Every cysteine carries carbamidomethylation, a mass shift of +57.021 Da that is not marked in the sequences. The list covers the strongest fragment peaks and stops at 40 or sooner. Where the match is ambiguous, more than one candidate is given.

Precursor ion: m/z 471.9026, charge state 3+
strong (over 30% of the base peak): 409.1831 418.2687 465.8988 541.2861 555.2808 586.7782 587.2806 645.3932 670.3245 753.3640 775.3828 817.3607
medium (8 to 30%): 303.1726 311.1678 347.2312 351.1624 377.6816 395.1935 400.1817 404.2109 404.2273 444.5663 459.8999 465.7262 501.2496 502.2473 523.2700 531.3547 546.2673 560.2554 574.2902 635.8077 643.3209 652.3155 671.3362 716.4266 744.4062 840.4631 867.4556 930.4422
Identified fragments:
303.17 → y3
400.18 → y7-18^2
404.23 → y4
409.18 → y7^2
465.73 → y8^2
465.90 → prec-18^3
501.25 → y9^2
523.27 → y5-18
541.29 → y5
586.78 → y11^2
587.28 → y11^2+i
643.32 → y12^2
652.32 → y6-18
670.32 → y6
753.36 → y7-64
817.36 → y7
930.44 → y8
Possible sequences:
1) QIGNAIM[+15.9949]EHTGAR, probability 99%
Modifications: oxidation on M7 | Formula: C57H96N20O20S | Calculated monoisotopic mass: 1412.6830 Da | Mass error: +2.1 ppm | Intensity explained: 54% | Bond coverage: 9 of 12 | Species: Candidatus Lokiarchaeum | Neutral mass: 1412.686 Da

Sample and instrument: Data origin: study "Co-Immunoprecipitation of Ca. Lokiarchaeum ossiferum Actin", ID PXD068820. The material is from Candidatus Lokiarchaeum ossiferum. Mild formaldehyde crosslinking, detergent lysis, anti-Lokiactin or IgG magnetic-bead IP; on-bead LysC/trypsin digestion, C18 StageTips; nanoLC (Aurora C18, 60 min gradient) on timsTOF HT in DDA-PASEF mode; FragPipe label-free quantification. Experimental condition: material: formaldehyde-crosslinked cell lysate; treatment: anti-Lokiactin antibody pull-down; extract: immunoprecipitation, on-bead digest. Enzymatic digestion was performed using trypsin. Spectra were acquired on timsTOF HT.